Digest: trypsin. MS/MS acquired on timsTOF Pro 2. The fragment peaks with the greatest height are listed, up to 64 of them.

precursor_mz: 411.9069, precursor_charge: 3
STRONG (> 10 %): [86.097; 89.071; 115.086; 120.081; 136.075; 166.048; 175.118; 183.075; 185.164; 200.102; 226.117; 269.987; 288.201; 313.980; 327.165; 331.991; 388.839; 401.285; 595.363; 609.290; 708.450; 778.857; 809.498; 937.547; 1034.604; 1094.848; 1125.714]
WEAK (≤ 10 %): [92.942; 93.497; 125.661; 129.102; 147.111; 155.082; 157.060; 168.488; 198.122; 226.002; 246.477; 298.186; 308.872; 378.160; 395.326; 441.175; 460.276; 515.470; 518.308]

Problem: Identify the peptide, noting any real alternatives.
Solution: AQPQTIH(cam)ILR, strong, 90%

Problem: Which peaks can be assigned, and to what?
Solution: 809.50 y6, 86.10 imm L/I, 200.10 b2, 595.36 y4, 183.08 b2-NH3, 937.55 y7, 175.12 y1, 1034.60 y8, 226.12 internal-QP, 708.45 y5, 288.20 y2, 401.29 y3, 327.17 internal-PQT, 198.12 internal-QP-CO, 298.19 y4^2+, 460.28 y7-H2O^2+

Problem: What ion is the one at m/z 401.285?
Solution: The peak at m/z 401.285 is assigned to y3, which represents the last 3 residues (ILR), charge 1+.

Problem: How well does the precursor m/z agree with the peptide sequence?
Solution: The theoretical value, m/z 411.9069, yields a relative error of -0.1 ppm.